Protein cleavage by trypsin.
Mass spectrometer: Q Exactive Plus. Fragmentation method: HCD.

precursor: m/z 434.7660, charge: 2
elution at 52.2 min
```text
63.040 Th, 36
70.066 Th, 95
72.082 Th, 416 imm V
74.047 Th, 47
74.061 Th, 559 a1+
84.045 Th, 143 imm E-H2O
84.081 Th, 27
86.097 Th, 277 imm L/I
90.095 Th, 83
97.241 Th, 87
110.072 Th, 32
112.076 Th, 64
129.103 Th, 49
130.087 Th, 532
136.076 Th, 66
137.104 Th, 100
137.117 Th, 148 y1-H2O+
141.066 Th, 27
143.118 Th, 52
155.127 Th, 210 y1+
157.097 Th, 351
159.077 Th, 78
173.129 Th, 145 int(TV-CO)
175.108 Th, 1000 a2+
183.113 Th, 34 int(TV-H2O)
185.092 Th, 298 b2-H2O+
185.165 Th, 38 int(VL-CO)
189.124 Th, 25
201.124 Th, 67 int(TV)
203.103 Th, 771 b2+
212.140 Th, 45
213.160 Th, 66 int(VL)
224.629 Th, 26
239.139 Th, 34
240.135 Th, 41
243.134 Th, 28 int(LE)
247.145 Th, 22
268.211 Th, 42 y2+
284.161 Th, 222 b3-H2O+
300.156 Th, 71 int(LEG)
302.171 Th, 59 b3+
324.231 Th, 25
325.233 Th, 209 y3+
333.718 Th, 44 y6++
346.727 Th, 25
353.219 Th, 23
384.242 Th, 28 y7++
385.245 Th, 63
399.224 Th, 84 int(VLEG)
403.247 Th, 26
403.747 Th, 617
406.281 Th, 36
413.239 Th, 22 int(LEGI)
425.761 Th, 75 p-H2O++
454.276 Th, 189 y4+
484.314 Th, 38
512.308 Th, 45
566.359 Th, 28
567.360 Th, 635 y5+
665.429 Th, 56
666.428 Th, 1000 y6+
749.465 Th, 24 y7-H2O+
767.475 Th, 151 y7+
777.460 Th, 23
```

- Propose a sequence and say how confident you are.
  TTVLEGIK[Label:13C(6)15N(2)] (99%)

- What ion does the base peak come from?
  The ion at m/z 175.108 is a2+, corresponding to the first 2 residues (TT), charge 1+, minus CO.

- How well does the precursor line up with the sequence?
  The calculated m/z comes out at 434.7651, for an error of +2.0 ppm.